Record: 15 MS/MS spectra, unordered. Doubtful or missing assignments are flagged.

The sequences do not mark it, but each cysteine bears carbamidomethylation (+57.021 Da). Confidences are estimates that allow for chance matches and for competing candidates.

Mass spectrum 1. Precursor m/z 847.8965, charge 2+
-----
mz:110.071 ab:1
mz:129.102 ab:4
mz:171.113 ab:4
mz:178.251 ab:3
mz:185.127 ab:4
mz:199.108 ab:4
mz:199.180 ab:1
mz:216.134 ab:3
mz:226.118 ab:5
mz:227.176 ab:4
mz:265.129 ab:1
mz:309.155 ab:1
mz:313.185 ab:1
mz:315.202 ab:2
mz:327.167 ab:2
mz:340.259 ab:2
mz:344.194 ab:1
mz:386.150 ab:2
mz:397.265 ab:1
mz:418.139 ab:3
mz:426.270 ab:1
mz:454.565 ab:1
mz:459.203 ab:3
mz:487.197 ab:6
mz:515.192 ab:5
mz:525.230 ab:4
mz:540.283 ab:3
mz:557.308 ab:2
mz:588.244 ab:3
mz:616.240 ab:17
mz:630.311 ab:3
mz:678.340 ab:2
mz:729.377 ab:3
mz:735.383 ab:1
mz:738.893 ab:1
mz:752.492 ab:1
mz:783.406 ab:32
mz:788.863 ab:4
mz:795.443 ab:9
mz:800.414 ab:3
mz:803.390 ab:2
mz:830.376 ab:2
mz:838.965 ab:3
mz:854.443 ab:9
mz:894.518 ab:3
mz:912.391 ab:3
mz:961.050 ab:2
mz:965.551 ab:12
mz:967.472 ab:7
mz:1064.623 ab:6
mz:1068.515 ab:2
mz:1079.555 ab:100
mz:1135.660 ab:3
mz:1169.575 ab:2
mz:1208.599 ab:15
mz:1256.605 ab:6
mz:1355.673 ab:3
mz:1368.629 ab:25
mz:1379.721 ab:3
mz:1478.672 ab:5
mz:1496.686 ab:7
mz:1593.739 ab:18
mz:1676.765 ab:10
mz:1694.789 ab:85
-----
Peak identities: y1 +R[Label:13C(6)15N(4)] (185.127), y2 +Q (313.185), y3 +L (426.270), y4 +M (557.308), y6 +PE (783.406), y7 +A (854.443), y9 +PQ (1079.555), y9(2+) (540.283), y10 +E (1208.599), y11 +C (1368.629), y12 +Q (1496.686), y13 +P (1593.739), b2 +TP (199.108), b3 +Q (327.167), b4 +C (487.197), b5 +E (616.240), b8 +PQA (912.391), y12-H2O (1478.672), y13-NH3(2+) (788.863), b3-H2O (309.155), a2 (171.113), a4 (459.203), a5 (588.244), precursor (1694.789), internal-PQ (226.118), internal-PQC (386.150), internal-QCE (418.139), internal-PQCE (515.192)
What it could be:
1. TPQCEPQAPEMLQR[Label:13C(6)15N(4)] | 99%
Residues whose order the peaks leave open: P6-Q7, P9-E10

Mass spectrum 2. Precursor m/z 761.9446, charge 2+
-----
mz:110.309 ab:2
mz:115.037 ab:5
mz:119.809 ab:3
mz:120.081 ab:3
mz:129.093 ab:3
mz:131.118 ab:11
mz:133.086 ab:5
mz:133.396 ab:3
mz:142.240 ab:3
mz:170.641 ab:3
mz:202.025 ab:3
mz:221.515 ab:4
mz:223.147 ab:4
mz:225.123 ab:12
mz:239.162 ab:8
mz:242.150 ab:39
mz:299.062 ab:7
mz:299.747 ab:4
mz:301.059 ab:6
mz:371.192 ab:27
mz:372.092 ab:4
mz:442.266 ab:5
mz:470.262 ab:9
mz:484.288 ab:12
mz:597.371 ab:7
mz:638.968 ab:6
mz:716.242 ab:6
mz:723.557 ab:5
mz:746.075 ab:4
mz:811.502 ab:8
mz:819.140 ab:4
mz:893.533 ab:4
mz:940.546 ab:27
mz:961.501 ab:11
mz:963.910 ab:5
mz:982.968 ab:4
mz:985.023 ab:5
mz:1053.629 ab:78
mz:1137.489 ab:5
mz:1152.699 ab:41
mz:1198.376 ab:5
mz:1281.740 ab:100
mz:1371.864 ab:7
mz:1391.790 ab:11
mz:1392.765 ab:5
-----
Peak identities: y4 (484.288), y5 +L (597.371), y7 +TL (811.502), y8 +E (940.546), y9 +I (1053.629), y10 +V (1152.699), y11 +E (1281.740), b2 +LQ (242.150), b3 +E (371.192), b4 +V (470.262), y12-H2O (1391.790), y12-NH3 (1392.765), b2-NH3 (225.123), a4 (442.266)
What it could be:
1. LQEVIETLLSLEK[Label:13C(6)15N(2)] | 99%
Residues whose order the peaks leave open: L1-Q2, T7-L8, S10-K13

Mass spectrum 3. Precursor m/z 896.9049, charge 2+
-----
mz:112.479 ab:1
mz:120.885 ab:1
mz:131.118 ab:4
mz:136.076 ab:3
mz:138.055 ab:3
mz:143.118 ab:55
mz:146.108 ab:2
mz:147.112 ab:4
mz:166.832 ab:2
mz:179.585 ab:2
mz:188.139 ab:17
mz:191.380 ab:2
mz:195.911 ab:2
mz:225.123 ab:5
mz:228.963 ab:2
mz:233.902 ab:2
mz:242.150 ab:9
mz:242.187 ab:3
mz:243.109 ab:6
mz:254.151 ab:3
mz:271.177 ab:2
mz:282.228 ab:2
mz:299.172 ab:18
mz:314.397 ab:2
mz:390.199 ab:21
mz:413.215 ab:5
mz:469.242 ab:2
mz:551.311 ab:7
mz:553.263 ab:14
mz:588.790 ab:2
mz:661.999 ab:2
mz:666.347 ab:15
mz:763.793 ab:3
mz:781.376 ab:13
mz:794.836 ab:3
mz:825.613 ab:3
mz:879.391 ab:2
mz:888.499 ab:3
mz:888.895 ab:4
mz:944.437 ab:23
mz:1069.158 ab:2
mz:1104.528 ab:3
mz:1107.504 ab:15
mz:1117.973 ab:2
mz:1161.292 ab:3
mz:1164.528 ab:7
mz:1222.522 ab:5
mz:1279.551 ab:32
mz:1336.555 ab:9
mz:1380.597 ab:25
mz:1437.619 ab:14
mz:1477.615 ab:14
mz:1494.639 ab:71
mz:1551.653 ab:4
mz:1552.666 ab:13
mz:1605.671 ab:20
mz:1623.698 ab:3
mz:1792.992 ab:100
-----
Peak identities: -
What it could be: no reliable match

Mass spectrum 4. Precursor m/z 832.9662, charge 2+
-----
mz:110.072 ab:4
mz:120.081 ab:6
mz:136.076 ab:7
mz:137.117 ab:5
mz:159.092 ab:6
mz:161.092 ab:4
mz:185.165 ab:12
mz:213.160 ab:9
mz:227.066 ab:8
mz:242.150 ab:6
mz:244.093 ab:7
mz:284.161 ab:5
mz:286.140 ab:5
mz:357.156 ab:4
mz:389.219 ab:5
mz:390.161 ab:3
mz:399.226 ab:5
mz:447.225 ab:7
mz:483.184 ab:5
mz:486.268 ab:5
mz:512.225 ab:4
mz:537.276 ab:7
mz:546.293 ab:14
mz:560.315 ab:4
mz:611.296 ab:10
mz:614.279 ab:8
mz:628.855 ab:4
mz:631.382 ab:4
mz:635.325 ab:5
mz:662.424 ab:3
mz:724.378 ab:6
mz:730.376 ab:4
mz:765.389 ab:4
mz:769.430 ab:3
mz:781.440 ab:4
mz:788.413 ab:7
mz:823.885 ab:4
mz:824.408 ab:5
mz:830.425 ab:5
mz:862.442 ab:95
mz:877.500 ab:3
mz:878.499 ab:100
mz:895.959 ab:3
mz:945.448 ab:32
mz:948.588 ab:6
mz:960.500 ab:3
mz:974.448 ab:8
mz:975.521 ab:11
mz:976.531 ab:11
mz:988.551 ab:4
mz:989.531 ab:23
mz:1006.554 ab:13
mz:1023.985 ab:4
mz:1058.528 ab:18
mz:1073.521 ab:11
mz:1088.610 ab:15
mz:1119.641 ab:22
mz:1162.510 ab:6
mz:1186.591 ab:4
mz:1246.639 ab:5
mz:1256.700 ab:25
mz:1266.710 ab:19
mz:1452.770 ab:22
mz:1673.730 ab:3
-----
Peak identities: y7 (781.440), y8 +P (878.499), y9 +Q (1006.554), y10 +L (1119.641), y11 +F (1266.710), y13 +GE (1452.770), b2 +IV (213.160), b4 +GE (399.226), b5 +F (546.293), y1-H2O (137.117), y9-NH3 (989.531), b7-H2O (769.430), a2 (185.165), internal-VGE (286.140), internal-FLQ (389.219), internal-GEFL (447.225), internal-FLQP (486.268), internal-PGGYH (512.225), internal-PGGYHV (611.296), immonium H (110.072), immonium F (120.081), immonium Y (136.076)
What it could be:
1. IVGEFLQPGGYHVLK[Label:13C(6)15N(2)] | 90%
Residues whose order the peaks leave open: I1-V2, G3-E4, G9-K15

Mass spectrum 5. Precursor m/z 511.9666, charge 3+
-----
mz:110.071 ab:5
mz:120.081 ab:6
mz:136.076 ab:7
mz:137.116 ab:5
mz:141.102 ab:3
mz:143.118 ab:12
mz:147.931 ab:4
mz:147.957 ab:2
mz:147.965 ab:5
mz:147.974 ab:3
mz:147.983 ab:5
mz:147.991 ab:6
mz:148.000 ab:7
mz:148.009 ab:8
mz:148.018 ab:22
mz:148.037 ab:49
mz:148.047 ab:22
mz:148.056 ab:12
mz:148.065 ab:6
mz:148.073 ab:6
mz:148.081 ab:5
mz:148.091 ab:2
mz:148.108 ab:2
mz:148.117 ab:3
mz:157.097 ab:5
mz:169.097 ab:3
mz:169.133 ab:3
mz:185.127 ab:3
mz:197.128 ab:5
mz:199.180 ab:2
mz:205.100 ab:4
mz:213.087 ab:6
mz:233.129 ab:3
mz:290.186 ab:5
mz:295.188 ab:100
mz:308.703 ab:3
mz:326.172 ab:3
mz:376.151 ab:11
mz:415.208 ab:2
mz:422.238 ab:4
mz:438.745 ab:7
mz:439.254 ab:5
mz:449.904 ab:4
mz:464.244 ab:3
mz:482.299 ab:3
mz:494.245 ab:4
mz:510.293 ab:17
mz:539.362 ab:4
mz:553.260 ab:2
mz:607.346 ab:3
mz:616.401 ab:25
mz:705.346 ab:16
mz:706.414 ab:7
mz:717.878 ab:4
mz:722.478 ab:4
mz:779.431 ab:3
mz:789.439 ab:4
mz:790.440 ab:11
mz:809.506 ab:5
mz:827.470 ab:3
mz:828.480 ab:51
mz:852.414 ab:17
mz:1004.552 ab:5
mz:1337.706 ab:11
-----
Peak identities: y5 (616.401), y5(2+) (308.703), y7 +PD (828.480), b2 +AP (169.097), b5 +LDI (510.293), b6 +P (607.346), b7 +V (706.414), y1-H2O (137.116), a2 (141.102), a5 (482.299)
What it could be:
1. APLDIPVPDPVK[Label:13C(6)15N(2)]EK[Label:13C(6)15N(2)] | 25%

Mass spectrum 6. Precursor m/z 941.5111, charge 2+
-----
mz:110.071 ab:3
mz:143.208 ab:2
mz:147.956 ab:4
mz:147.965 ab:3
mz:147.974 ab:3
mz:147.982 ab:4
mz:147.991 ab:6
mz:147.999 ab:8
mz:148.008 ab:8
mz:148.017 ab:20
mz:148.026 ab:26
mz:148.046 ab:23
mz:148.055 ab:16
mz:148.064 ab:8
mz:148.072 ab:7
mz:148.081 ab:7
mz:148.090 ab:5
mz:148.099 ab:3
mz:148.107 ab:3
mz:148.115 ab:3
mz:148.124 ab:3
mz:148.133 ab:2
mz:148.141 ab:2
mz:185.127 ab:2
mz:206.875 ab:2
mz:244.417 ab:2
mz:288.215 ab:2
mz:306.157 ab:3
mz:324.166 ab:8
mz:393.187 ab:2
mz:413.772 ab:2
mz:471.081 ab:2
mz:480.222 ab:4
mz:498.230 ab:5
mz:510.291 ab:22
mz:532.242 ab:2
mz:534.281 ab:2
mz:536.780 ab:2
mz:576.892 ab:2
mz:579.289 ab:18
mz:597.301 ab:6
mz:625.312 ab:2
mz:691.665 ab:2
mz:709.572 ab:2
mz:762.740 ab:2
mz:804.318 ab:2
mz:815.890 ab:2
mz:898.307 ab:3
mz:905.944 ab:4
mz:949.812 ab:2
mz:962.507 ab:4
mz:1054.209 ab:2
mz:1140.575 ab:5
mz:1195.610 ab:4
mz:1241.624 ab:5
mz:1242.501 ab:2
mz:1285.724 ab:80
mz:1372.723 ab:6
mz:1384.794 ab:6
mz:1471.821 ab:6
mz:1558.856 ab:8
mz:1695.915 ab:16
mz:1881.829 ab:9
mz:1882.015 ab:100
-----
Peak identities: y1 +R[Label:13C(6)15N(4)] (185.127), y4 +PID (510.291), y5 +D (625.312), y8 +NSK[Label:13C(6)15N(2)] (962.507), y11 +PLL (1285.724), y12 +V (1384.794), y13 +S (1471.821), y14 +S (1558.856), y15 +H (1695.915), b3 +SVH (324.166), b5 +SS (498.230), b6 +V (597.301), b13 (1372.723), b3-H2O (306.157), b4-H2O (393.187), b5-H2O (480.222), b6-H2O (579.289), precursor (1882.015), immonium H (110.071)
What it could be:
1. SVHSSVPLLNSK[Label:13C(6)15N(2)]DPIDR[Label:13C(6)15N(4)] | 99%
Residues whose order the peaks leave open: S1-V2, P7-L9, N10-K12, P14-D16

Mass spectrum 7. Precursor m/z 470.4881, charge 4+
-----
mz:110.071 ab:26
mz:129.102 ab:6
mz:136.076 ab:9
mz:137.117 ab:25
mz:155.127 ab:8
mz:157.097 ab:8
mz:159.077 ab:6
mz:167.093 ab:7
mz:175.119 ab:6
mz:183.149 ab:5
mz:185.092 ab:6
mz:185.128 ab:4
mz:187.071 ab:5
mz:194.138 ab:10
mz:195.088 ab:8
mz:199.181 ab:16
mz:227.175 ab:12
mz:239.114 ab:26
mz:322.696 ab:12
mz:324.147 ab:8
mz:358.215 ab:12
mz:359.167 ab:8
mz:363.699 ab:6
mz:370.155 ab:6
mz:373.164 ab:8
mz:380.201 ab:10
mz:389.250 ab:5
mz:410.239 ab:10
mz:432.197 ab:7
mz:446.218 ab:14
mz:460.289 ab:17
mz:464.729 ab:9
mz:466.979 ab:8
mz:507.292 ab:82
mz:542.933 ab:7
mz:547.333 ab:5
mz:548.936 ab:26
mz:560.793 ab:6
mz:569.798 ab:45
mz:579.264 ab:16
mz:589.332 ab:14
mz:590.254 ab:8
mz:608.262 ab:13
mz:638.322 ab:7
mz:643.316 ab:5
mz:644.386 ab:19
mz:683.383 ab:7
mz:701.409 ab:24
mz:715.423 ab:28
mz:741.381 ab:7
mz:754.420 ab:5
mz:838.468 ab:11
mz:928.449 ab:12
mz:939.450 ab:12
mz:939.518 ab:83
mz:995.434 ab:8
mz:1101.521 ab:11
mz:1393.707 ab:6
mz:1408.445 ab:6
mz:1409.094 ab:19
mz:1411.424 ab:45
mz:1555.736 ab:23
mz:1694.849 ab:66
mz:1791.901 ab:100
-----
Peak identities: y1 +R[Label:13C(6)15N(4)] (185.128), y2(2+) +Q (157.097), y3 +P (410.239), y4 +P (507.292), y15 (1694.849), y16 +P (1791.901), b2 +SP (185.092)
What it could be:
1. SPGTR[Label:13C(6)15N(4)]PEDEAEGK[Label:13C(6)15N(2)]PPQR[Label:13C(6)15N(4)] | 70%

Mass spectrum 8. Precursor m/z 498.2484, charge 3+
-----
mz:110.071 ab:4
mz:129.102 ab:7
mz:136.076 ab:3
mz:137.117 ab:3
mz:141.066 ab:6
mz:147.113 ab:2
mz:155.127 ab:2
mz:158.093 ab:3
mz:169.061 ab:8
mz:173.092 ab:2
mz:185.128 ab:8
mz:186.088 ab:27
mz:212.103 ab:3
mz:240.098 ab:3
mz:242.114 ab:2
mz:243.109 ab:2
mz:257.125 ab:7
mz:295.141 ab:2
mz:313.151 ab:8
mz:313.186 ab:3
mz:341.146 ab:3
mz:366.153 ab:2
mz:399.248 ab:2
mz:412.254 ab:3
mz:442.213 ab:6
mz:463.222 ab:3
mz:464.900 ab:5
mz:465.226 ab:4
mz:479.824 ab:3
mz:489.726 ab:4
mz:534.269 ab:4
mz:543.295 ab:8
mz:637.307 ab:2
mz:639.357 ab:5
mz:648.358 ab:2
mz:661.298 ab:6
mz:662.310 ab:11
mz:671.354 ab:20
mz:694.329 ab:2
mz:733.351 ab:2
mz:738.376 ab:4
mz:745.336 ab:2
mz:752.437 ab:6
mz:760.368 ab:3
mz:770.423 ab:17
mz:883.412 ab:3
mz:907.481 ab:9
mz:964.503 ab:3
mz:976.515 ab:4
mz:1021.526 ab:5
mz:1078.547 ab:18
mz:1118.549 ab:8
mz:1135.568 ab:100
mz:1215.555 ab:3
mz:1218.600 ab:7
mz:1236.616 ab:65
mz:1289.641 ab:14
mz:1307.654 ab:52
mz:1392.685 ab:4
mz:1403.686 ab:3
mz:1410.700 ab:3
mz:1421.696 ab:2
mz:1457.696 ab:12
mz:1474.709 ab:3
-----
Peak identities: y1 +R[Label:13C(6)15N(4)] (185.128), y2 +Q (313.186), y3 +V (412.254), y4 +M (543.295), y5 +Q (671.354), y6 +V (770.423), y7 +H (907.481), y8 +G (964.503), y9 +G (1021.526), y10 +G (1078.547), y11 +G (1135.568), y12 +T (1236.616), y13 +A (1307.654), y14 +N (1421.696), b2 +AN (186.088), b3 +A (257.125), y11-NH3 (1118.549), y12-H2O (1218.600), y13-H2O (1289.641), y14-H2O (1403.686), b2-NH3 (169.061), b3-NH3 (240.098), b4-NH3 (341.146), a2 (158.093), internal-AT (173.092), immonium H (110.071)
What it could be:
1. ANATGGGGHVQMVQR[Label:13C(6)15N(4)] | 99%
Residues whose order the peaks leave open: none

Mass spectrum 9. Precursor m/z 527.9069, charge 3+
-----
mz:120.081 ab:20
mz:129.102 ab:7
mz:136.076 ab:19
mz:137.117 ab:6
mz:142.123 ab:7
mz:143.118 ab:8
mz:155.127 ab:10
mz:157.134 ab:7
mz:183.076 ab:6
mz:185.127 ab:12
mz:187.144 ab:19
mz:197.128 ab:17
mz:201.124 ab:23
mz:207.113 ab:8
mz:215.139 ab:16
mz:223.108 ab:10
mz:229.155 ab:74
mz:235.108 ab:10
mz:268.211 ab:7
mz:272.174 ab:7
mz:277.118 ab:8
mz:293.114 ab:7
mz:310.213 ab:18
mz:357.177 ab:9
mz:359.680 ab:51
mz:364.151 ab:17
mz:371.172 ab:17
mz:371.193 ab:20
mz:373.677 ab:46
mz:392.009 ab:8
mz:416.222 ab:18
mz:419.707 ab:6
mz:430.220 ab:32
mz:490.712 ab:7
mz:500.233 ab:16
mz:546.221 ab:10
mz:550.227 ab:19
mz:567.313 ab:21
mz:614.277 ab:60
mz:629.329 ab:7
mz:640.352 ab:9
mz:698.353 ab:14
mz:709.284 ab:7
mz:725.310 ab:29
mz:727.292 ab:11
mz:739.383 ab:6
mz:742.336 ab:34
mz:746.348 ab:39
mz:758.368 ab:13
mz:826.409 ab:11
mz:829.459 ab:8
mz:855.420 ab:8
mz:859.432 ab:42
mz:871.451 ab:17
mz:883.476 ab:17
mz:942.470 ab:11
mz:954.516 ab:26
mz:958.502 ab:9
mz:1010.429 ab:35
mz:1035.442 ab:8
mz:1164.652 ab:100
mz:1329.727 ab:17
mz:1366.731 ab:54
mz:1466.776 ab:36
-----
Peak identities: y1 +R[Label:13C(6)15N(4)] (185.127), y3 +GE (371.193), y4 +E (500.233), y5 +N (614.277), y6 +Q (742.336), y7 +L (855.420), b6 (727.292), y6-NH3 (725.310), b2-H2O (183.076), b5-H2O (546.221), b6-H2O (709.284), internal-SFE (364.151), immonium F (120.081), immonium Y (136.076)
What it could be:
1. EASFEYLQNEGER[Label:13C(6)15N(4)] | 99%
Residues whose order the peaks leave open: E1-Y6, G11-E12

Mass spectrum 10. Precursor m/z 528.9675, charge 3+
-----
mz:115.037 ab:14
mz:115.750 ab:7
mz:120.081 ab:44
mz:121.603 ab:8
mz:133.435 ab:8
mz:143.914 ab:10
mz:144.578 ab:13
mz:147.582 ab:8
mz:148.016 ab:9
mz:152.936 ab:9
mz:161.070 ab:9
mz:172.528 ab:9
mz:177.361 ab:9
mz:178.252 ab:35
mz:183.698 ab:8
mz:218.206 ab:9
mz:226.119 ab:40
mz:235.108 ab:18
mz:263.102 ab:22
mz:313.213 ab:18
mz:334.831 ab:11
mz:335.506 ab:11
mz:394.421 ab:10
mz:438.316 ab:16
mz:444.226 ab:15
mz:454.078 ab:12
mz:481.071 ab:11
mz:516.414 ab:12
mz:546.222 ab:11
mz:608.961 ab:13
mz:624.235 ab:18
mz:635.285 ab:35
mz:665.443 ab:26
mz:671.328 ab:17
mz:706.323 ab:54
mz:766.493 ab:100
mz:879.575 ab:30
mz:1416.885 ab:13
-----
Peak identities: y4 (438.316), y6 +NI (665.443), y7 +T (766.493), y8 +L (879.575), b2 +FD (263.102), b5 +PQF (635.285), b6 +A (706.323), a2 (235.108), internal-PQ (226.119), internal-PQFA (444.226), immonium F (120.081)
What it could be:
1. FDPQFALTNIAVLK[Label:13C(6)15N(2)] | 90%
Residues whose order the peaks leave open: F1-D2, P3-F5, N9-I10, A11-K14

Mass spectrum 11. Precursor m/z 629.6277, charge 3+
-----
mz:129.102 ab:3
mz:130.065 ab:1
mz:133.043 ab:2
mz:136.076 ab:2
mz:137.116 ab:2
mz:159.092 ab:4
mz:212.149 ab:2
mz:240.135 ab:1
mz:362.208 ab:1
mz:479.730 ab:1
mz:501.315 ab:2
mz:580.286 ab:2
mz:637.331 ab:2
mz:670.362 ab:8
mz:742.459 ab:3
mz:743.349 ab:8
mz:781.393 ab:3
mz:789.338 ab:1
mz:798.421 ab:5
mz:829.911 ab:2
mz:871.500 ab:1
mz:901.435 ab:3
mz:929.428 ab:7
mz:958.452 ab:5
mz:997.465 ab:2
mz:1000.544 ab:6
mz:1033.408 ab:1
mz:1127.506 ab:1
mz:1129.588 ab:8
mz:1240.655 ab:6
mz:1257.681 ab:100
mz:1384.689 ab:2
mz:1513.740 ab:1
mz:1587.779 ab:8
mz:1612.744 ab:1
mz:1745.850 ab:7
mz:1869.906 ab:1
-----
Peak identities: y2 +GK[Label:13C(6)15N(2)] (212.149), y7 (670.362), y8 +Q (798.421), y9 +C (958.452), y9(2+) (479.730), b6 (580.286), b7 +Y (743.349), b8 +W (929.428), y1-H2O (137.116), y8-NH3 (781.393), y10-NH3 (1127.506), a8 (901.435), immonium C(cam) (133.043), immonium Y (136.076), immonium W (159.092)
What it could be:
1. VQHSGAYWCQGTNSVGK[Label:13C(6)15N(2)] | 90%
Residues whose order the peaks leave open: V1-A6, G11-V15, G16-K17

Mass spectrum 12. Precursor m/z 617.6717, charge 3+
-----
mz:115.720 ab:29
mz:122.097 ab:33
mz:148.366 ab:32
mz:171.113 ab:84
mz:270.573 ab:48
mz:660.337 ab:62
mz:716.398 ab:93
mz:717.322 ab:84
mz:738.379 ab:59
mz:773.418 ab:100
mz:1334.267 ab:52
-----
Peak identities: y5 (660.337), y6 +L (773.418), b2 +AV (171.113), b9 (738.379)
What it could be:
1. AVAPSPSGAIGGLLEQFAR[Label:13C(6)15N(4)] | 60%

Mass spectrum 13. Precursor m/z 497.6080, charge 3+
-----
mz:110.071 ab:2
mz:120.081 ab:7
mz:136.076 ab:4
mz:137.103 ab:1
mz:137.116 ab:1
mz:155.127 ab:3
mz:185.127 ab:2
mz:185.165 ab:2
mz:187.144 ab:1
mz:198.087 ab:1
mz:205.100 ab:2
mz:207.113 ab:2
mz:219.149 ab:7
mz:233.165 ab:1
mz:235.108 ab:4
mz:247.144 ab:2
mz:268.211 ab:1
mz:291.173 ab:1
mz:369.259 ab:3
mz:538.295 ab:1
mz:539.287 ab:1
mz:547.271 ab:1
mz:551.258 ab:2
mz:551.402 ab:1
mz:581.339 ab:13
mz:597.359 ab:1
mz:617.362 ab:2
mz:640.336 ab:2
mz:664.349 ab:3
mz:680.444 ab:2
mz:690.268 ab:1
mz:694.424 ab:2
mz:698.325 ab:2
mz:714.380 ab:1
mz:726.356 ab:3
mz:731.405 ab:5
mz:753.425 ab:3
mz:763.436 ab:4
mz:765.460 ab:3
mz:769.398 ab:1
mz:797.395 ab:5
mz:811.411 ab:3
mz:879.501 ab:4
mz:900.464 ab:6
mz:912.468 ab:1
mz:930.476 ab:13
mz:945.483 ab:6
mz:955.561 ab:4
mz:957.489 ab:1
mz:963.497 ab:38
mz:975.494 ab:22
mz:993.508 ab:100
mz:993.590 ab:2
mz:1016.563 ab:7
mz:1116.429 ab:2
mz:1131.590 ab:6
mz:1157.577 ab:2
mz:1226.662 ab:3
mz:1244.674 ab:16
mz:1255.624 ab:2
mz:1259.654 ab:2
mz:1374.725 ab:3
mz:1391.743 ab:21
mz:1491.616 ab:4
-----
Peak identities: y1 +K[Label:13C(6)15N(2)] (155.127), y2 +L (268.211), y3 +T (369.259), y5 +PD (581.339), y5(2+) (291.173), y6 +L (694.424), y7 +A (765.460), y8 +N (879.501), y9 +H (1016.563), y10 +D (1131.590), y11 +L (1244.674), y12 +F (1391.743), b2 +VF (247.144), b6 (726.356), b7 +A (797.395), y1-H2O (137.116), y11-H2O (1226.662), y12-NH3 (1374.725), a2 (219.149), a7 (769.398), immonium H (110.071), immonium F (120.081)
What it could be:
1. VFLDHNALPDTLK[Label:13C(6)15N(2)] | 99%
Residues whose order the peaks leave open: P9-D10

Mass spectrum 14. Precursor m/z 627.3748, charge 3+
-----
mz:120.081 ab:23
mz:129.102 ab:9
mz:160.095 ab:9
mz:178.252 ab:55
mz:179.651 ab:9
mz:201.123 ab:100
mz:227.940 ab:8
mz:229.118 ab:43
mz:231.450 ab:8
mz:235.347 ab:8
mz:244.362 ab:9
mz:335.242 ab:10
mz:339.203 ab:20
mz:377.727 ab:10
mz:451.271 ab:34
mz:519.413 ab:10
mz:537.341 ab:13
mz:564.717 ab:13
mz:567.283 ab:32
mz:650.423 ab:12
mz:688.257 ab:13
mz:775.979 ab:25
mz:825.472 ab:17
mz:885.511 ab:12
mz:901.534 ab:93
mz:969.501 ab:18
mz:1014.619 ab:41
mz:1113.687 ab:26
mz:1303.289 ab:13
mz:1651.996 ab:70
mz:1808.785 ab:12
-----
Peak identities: y8 (901.534), y8(2+) (451.271), y9 +L (1014.619), y10 +V (1113.687), y14(2+) (775.979), y15 +T (1651.996), b2 +DI (229.118), a2 (201.123), internal-PLQ (339.203), internal-PLQVV (537.341), internal-PLQVVL (650.423)
What it could be:
1. DITPLQVVLPNTALHLK[Label:13C(6)15N(2)] | 90%
Residues whose order the peaks leave open: D1-I2, P4-V7, P10-K17

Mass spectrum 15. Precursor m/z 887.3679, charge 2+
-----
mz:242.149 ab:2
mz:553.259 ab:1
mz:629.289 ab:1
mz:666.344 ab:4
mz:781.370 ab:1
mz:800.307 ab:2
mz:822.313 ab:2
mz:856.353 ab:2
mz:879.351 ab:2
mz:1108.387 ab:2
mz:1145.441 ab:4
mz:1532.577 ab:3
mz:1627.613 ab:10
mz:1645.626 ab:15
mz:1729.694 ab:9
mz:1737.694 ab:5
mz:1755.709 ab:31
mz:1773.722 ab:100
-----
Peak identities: -
What it could be: unidentified

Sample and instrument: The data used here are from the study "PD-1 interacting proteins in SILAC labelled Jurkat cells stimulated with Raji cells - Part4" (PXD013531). The sample is from Homo sapiens. Proteolysis was carried out with trypsin. Measurements were performed with Orbitrap Fusion Lumos as the instrument. Fragments with a clear isotope pattern were recalculated as singly charged ions.